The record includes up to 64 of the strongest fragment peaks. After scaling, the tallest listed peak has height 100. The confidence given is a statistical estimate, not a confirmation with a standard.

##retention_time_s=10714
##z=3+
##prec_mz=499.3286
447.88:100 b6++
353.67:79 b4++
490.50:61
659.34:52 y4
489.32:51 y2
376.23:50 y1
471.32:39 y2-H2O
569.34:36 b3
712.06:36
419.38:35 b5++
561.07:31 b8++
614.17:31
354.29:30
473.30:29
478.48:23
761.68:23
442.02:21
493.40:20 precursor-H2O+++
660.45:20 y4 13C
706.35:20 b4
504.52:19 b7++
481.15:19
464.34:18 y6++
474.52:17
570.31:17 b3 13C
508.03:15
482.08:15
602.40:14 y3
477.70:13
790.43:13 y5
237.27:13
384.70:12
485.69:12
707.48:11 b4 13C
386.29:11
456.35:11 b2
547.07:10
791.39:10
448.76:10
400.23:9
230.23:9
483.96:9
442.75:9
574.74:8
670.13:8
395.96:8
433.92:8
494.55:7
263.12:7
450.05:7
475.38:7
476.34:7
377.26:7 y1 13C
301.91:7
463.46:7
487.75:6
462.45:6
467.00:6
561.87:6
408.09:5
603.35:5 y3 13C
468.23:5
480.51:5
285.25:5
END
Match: [+229.1629]-LLIHMGLLK[+229.1629] [0.99]
Modifications: a TMT 6/10/11-plex tag on the N-terminus and a TMT 6/10/11-plex tag on K9
Chemical formula: C65[13C]8H128N14[15N]2O14S
Calculated mass: 1494.9726 Da
Precursor mass error: -5.7 ppm
Share of listed intensity explained: 53%

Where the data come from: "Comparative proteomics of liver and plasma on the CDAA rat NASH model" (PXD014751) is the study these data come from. Taxonomy: Rattus norvegicus. Recorded for this sample: strain: Han Wistar (RjHan:WI); time: 12 weeks on diet; diet: CDAA and CSAA animals mixed in one TMT plex. Digestion of the proteins employed trypsin. Instrument used: Orbitrap Fusion Lumos. Fragmentation used: CID. Expect fragment mass errors of up to 0.5 m/z.